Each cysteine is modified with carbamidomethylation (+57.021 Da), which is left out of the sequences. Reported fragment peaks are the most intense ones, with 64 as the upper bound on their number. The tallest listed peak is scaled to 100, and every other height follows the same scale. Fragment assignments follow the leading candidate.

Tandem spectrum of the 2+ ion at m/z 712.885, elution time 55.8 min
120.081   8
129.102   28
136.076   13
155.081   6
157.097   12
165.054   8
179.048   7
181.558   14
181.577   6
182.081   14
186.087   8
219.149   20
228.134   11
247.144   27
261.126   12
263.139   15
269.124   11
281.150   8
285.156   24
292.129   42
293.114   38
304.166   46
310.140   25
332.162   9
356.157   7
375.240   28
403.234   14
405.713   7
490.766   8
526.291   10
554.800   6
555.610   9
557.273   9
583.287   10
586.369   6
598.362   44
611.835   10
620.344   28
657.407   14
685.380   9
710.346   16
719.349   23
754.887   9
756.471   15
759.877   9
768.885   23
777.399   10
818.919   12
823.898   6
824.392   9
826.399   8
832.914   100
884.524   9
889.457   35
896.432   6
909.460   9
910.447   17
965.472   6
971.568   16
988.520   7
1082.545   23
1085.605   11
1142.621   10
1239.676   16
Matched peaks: 586.369 -> y(6); 657.407 -> y(7); 756.471 -> y(8); 884.524 -> y(9); 971.568 -> y(10); 1085.605 -> y(11); 1142.621 -> y(12); 1239.676 -> y(13); 620.344 -> y(13)^2; 186.087 -> b(2); 611.835 -> y(13)-NH3^2
Sequence: ANPGNSQVARVAAGL (confidence 90%)
Modifications: none
Bond coverage: 8 of 14
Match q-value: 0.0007
Protein: Importin subunit beta-1 (KPNB1, Q14974)
Location: 45-59
Organism: Homo sapiens
Measured neutral mass: 1423.755 Da

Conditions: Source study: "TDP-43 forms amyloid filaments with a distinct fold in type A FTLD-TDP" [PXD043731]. The sample was prepared from Homo sapiens. The protease here was chymotrypsin. Run on Orbitrap Eclipse, fragmented with HCD.